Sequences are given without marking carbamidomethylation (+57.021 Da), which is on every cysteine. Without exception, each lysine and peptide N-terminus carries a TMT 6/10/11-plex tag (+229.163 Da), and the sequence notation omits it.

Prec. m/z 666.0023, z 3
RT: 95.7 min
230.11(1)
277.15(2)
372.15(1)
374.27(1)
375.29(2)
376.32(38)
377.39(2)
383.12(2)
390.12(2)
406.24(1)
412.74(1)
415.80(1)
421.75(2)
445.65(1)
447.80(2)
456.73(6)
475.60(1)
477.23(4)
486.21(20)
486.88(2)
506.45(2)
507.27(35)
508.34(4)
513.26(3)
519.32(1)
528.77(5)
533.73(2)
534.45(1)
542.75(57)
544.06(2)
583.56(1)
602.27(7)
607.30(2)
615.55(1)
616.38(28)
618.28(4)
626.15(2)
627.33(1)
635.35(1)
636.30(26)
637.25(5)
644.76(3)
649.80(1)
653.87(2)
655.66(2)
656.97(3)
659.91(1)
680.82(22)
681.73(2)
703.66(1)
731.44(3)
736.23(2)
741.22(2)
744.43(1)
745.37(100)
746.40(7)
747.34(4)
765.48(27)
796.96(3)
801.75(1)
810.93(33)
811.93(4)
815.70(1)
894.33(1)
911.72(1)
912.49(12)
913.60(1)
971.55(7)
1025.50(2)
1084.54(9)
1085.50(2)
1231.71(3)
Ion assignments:
m/z 376.32: y1
m/z 507.27: y2
m/z 636.30: y3
m/z 765.48: y4
m/z 912.49: y5
m/z 456.73: y5++
m/z 513.26: y6++
m/z 421.75: b5++
m/z 971.55: b6
m/z 486.21: b6++
m/z 1084.54: b7
m/z 542.75: b7++
m/z 1231.71: b8
m/z 616.38: b8++
m/z 680.82: b9++
m/z 745.37: b10++
m/z 810.93: b11++
m/z 618.28: y3-H2O
m/z 477.23: b6-H2O++
m/z 533.73: b7-H2O++
m/z 377.39: y1 isotope
m/z 508.34: y2 isotope
m/z 637.25: y3 isotope
m/z 913.60: y5 isotope
m/z 1085.50: b7 isotope
Suggested sequence: HMQDTELFEEMK
Confidence: confident
Molecular formula: C81[13C]8H140N18[15N]2O27S2; Observed mass: 1994.985 Da; Order not shown by the fragments: H1-T5

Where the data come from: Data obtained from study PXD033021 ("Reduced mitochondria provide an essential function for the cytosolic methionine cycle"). Derived from Paratrimastix pyriformis. Sample details: material: cells; tmt channels: differential centrifugation subcellular fractions (LOPIT). Peptides were generated by digestion with trypsin. Instrument: Orbitrap Fusion, CID. Expect fragment mass errors of up to 0.5 m/z.